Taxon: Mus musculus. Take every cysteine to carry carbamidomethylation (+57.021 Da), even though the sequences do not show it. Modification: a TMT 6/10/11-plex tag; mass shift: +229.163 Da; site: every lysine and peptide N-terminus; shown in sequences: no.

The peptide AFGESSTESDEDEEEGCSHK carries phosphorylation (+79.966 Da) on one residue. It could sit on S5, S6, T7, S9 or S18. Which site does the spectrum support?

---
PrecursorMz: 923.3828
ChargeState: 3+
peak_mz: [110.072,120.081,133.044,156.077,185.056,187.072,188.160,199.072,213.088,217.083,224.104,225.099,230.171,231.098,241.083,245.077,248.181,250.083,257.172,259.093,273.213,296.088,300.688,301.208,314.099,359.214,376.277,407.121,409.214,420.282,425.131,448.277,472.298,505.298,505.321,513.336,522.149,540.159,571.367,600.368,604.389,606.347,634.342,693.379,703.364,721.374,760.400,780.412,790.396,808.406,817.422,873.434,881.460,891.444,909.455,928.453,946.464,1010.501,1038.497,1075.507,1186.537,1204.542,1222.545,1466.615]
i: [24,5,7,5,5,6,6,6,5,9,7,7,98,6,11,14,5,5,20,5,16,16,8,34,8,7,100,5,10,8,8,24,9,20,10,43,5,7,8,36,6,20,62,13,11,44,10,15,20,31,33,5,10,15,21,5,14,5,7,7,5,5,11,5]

Compatible with b7 at 909.455 and b8 at 1038.497: S9. Not compatible: T7. Looking at b6 at 808.406, b7 at 909.455 and b8 at 1038.497, the match is with S9, not with S6. Take b5 at 721.374, b6 at 808.406 and b7 at 909.455: this evidence fits S9 and not S5. The modification is assigned to S9: AFGESSTES[+79.9663]DEDEEEGCSHK.

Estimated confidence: 99%
Marked peaks:
m/z 376.277: y1 +K
m/z 513.336: y2 +H
m/z 257.172: y2++
m/z 600.368: y3 +S
m/z 300.688: y3++
m/z 760.400: y4 +C
m/z 817.422: y5 +G
m/z 409.214: y5++
m/z 946.464: y6 +E
m/z 1075.507: y7 +E
m/z 1204.542: y8 +E
m/z 301.208: b1 +A
m/z 448.277: b2 +F
m/z 505.298: b3 +G
m/z 634.342: b4 +E
m/z 721.374: b5 +S
m/z 808.406: b6 +S
m/z 909.455: b7 +T
m/z 1038.497: b8 +E
m/z 928.453: y6-H2O
m/z 1186.537: y8-H2O
m/z 703.364: b5-H2O
m/z 790.396: b6-H2O
m/z 891.444: b7-H2O
m/z 1222.545: b10-H3PO4
m/z 1466.615: b12-H3PO4
m/z 273.213: a1
m/z 420.282: a2
m/z 606.347: a4
m/z 693.379: a5
m/z 780.412: a6
m/z 881.460: a7
m/z 1010.501: a8
m/z 187.072: internal-GE
m/z 199.072: internal-ES-H2O
m/z 213.088: internal-TE-H2O
m/z 217.083: internal-ES
m/z 225.099: internal-SH
m/z 231.098: internal-TE
m/z 241.083: internal-EE-H2O
m/z 245.077: internal-DE
m/z 259.093: internal-EE
m/z 110.072: imm H
m/z 120.081: imm F
m/z 133.044: imm C(cam)
m/z 230.171: whole tag